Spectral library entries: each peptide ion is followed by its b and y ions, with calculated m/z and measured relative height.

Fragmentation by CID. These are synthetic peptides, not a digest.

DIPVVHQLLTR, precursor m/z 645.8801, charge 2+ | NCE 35
389.251/1 [y3+]
425.239/2 [b4+]
433.764/4 [y7++]
502.335/3 [y4+]
524.308/2 [b5+]
531.825/100 [y9++]
588.367/17 [y10++]
630.393/4 [y5+]
661.367/1 [b6+]
767.452/12 [y6+]
789.425/1 [b7+]
866.521/7 [y7+]
965.589/2 [y8+]
1062.642/5 [y9+]

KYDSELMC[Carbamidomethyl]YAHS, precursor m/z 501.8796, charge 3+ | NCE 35
239.108/2 [y4++]
243.109/7 [y2+]
292.166/2 [b2+]
312.137/2 [b5++]
314.146/13 [y3+]
319.124/32 [y5++]
368.679/10 [b6++]
384.644/35 [y6++]
407.193/2 [b3+]
434.199/44 [b7++]
441.186/16 [y7++]
477.209/47 [y4+]
494.225/2 [b4+]
505.707/2 [y8++]
514.215/23 [b8++]
549.223/2 [y9++]
595.746/14 [b9++]
606.737/14 [y10++]
623.267/30 [b5+]
631.265/24 [b10++]
637.240/100 [y5+]
688.268/4 [y11++]
699.794/47 [b11++]
736.351/80 [b6+]
768.280/24 [y6+]
867.392/16 [b7+]
881.364/2 [y7+]
1027.422/2 [b8+]

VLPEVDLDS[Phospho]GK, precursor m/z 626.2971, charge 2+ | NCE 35
213.160/3 [b2+]
357.639/1 [y6++]
471.694/9 [y8++]
520.221/100 [y9++]
538.324/2 [b5+]
576.763/11 [y10++]
599.244/6 [y5+]
714.271/2 [y6+]
766.435/1 [b7+]
813.339/1 [y7+]
1039.434/15 [y9+]

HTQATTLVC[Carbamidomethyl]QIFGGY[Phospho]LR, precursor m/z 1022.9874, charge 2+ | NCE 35
288.203/3 [y2+]
367.172/5 [b3+]
438.210/12 [b4+]
517.247/7 [y8++]
531.233/18 [y3+]
539.257/9 [b5+]
570.777/4 [b10++]
588.254/47 [y4+]
597.262/9 [y9++]
627.319/9 [b11++]
640.305/15 [b6+]
645.276/63 [y5+]
646.797/15 [y10++]
700.853/8 [b12++]
703.339/10 [y11++]
729.364/15 [b13++]
753.389/41 [b7+]
753.862/12 [y12++]
757.875/20 [b14++]
792.344/100 [y6+]
804.386/8 [y13++]
839.905/15 [y14++]
852.457/83 [b8+]
879.389/20 [b15++]
903.934/23 [y15++]
905.428/55 [y7+]
935.932/27 [b16++]
954.458/43 [y16++]
1012.488/22 [b9+]
1033.487/5 [y8+]
1140.547/54 [b10+]
1193.517/75 [y9+]
1253.631/63 [b11+]
1292.586/89 [y10+]
1400.699/53 [b12+]
1405.670/48 [y11+]
1457.721/22 [b13+]
1506.717/34 [y12+]
1514.742/15 [b14+]
1607.765/34 [y13+]
1678.802/29 [y14+]
1757.772/10 [b15+]
1806.861/4 [y15+]
1870.856/19 [b16+]
1907.909/1 [y16+]

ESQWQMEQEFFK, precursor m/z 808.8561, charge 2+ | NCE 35
294.181/14 [y2+]
345.140/7 [b3+]
441.250/26 [y3+]
479.721/1 [y7++]
531.220/10 [b4+]
543.750/2 [y8++]
570.292/37 [y4+]
636.790/23 [y9++]
659.278/12 [b5+]
698.351/42 [y5+]
700.819/18 [y10++]
744.335/8 [y11++]
790.319/34 [b6+]
827.393/66 [y6+]
919.361/8 [b7+]
958.434/100 [y7+]
1047.420/7 [b8+]
1086.492/64 [y8+]
1176.463/9 [b9+]
1272.572/38 [y9+]
1323.531/9 [b10+]
1400.630/1 [y10+]
1470.599/11 [b11+]